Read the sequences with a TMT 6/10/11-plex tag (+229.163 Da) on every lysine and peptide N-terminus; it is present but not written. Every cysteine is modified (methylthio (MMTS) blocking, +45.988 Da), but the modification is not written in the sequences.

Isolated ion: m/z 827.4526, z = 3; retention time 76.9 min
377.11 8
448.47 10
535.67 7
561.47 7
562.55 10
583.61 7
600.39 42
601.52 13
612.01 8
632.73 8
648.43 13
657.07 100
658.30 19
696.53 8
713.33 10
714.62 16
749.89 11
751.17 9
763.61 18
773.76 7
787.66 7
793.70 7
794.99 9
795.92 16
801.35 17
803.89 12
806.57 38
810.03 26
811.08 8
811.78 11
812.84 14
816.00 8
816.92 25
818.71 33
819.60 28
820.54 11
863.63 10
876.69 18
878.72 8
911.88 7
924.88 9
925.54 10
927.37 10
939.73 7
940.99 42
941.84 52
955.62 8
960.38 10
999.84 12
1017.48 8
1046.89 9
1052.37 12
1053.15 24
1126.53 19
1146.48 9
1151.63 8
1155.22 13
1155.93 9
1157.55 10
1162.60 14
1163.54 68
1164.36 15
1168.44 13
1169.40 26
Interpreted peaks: 600.39 -> y5; 955.62 -> y8; 657.07 -> y9^2; 714.62 -> y10^2; 793.70 -> y12^2; 924.88 -> y14^2; 960.38 -> y15^2; 1017.48 -> y16^2; 1052.37 -> y17^2; 377.11 -> b1; 1168.44 -> b9; 763.61 -> b10^2; 876.69 -> b12^2; 940.99 -> b13^2; 601.52 -> y5+i
Call: FALACNASDKIIEPIQSR
Certainty: 99%
Chemical formula: C103[13C]8H184N26[15N]2O31S2 | Precursor mass error: +1.1 ppm | Explained intensity: 31% | Bonds covered: 10 of 17 | Source protein: Replication factor C subunit 2 (RFC2, P35250) | Protein positions: 167-184 | Species: Homo sapiens | Observed mass: 2479.336 Da

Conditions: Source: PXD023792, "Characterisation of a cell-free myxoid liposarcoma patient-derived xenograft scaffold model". Sample from Homo sapiens. The study builds a cell-free 3D model of myxoid liposarcoma by decellularising patient-derived xenograft tumours grown in nude mice. Mass spectrometry characterised the protein composition of the scaffolds (four replicates), which were then repopulated with sarcoma cells with or without FUS::DDIT3 expression and studied by RNA sequencing. The sample: material: decellularised tumour scaffold; clinical group: myxoid liposarcoma. Enzyme used for proteolysis: trypsin. Recorded with CID fragmentation (instrument: Orbitrap Fusion). Fragment tolerance: 0.5 m/z.